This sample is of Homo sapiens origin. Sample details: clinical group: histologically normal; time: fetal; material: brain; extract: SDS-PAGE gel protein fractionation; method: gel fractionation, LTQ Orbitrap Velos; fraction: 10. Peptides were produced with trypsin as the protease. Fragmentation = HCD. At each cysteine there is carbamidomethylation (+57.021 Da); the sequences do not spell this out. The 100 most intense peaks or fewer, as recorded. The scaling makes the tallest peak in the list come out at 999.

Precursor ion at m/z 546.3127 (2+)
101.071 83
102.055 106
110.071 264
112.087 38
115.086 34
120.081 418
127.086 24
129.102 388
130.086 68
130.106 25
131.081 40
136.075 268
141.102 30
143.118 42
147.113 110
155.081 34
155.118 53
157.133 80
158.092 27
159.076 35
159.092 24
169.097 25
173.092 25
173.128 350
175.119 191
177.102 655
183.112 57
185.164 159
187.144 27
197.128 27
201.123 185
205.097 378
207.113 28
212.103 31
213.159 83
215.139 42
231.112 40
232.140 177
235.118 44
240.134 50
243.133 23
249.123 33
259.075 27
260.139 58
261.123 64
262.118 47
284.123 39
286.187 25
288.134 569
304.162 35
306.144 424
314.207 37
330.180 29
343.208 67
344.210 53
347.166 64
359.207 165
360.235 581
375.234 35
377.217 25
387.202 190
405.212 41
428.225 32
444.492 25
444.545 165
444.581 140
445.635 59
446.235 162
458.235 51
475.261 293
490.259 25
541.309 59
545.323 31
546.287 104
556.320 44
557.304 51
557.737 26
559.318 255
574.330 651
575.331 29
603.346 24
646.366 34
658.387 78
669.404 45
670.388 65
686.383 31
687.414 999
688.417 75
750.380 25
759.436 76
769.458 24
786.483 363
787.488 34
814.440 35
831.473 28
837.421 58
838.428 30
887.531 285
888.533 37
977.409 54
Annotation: 147.113 y1+, 360.235 y3+, 475.261 y4+, 574.330 y5+, 687.414 y6+, 786.483 y7+, 887.531 y8+, 205.097 b2+, 306.144 b3+, 405.212 b4+, 129.102 y1-H2O+, 130.086 y1-NH3+, 286.187 y2-NH3+, 343.208 y3-NH3+, 458.235 y4-NH3+, 556.320 y5-H2O+, 557.304 y5-NH3+, 669.404 y6-H2O+, 670.388 y6-NH3+, 769.458 y7-NH3+, 288.134 b3-H2O+, 387.202 b4-H2O+, 177.102 a2+, 377.217 a4+, 173.128 internal-TV-CO, 183.112 internal-TV-H2O, 185.164 internal-VI-CO, 201.123 internal-TV, 213.159 internal-VI, 231.112 internal-FT-H2O, 249.123 internal-FT, 314.207 internal-TVI, 428.225 internal-VDGR, 112.087 immonium R-NH3, 120.081 immonium F, 130.106 y1-H2O+ M+1, 575.331 y5+ M+1, 688.417 y6+ M+1, 787.488 y7+ M+1, 888.533 y8+ M+1
Possible peptides: {"GFTVIVDGRK": "99%"}
Mods: none
Chemical formula: C49H82N14O14
Theoretical neutral mass: 1090.6135 Da
Intensity explained: 67%
Backbone bonds with an ion: 7 of 9
Source protein: SEC14 domain and spectrin repeat-containing protein 1 (SESTD1, Q86VW0)
Residues: 62-71
Neutral mass: 1090.611 Da